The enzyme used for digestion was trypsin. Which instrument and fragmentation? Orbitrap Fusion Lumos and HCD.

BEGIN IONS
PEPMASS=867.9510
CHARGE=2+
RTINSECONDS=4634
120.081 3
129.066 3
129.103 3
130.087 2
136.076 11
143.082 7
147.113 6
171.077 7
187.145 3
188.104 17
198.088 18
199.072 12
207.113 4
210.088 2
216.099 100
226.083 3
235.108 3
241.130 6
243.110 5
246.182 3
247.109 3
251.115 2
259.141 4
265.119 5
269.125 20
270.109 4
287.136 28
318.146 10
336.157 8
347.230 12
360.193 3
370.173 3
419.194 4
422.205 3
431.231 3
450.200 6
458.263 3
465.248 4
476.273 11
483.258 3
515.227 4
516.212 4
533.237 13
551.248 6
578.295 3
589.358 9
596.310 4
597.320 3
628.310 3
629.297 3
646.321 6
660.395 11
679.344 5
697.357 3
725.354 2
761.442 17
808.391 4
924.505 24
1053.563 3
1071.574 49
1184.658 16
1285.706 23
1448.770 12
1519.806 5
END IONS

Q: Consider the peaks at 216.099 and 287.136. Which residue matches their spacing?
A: Observed 71.037, residue mass 71.037, matched to alanine (A).

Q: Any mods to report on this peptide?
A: No, there is none to report.

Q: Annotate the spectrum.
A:
* 216.099 = b2
* 1071.574 = y9
* 287.136 = b3
* 924.505 = y8
* 1285.706 = y11
* 269.125 = b3-H2O
* 198.088 = b2-H2O
* 761.442 = y7
* 188.104 = a2
* 1184.658 = y10
* 533.237 = b5-H2O
* 199.072 = b2-NH3
* 347.230 = y3
* 1448.770 = y12
* 136.076 = immonium Y
* 660.395 = y6
* 476.273 = y4
* 318.146 = TAY-H2O internal
* 589.358 = y5
* 336.157 = TAY internal
* 450.200 = b4
* 646.321 = b6-H2O
* 147.113 = y1
* 551.248 = b5
* 265.119 = YT internal
* 1519.806 = y13
* 270.109 = b3-NH3
* 259.141 = a3
* 207.113 = AY-CO internal
* 246.182 = y2
* 120.081 = immonium F
* 247.109 = YT-H2O internal
* 458.263 = y4-H2O
* 129.103 = y1-H2O
* 235.108 = AY internal
* 1053.563 = y9-H2O
* 422.205 = a4
* 130.087 = y1-NH3

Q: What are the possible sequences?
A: NTAYTIFYTALETVK (99%)